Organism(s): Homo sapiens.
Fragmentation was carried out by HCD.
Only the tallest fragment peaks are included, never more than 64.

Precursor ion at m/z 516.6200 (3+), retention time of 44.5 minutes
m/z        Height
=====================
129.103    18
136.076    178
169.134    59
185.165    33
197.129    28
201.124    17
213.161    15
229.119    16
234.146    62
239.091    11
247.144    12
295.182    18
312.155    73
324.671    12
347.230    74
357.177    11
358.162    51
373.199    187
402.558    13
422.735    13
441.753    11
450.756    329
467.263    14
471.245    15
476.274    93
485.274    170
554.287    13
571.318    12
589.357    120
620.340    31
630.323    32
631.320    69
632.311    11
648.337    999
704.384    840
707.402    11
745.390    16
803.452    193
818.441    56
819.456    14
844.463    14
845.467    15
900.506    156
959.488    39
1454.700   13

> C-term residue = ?
K = lysine.

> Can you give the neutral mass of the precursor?
It is 1546.838 Da, since (m/z − 1.00728) × 3 gives that value.

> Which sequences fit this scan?
KNIEYPVDLEISK (prob. 90%)

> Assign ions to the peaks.
129.10 (y1-H2O) | 136.08 (immonium Y) | 169.13 (internal PV-CO) | 197.13 (internal PV) | 201.12 (internal IS) | 229.12 (internal DL) | 234.15 (y2) | 295.18 (y5^2) | 312.16 (internal PVD) | 324.67 (b5^2) | 347.23 (y3) | 357.18 (internal NIE) | 358.16 (internal DLE) | 373.20 (b6^2) | 422.74 (b7^2) | 441.75 (y8-H2O^2) | 450.76 (y8^2) | 467.26 (b4-H2O) | 471.25 (b8-H2O^2) | 476.27 (y4) | 485.27 (b4) | 554.29 (internal PVDLE) | 589.36 (y5) | 620.34 (a5) | 630.32 (b5-H2O) | 648.34 (b5) | 704.38 (y6) | 745.39 (b6) | 803.45 (y7) | 844.46 (b7) | 845.47 (b7 13C) | 900.51 (y8) | 959.49 (b8)

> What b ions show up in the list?
b4, b5, b6, b7 and b8.

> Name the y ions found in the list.
y2, y3, y4, y5, y6, y7 and y8.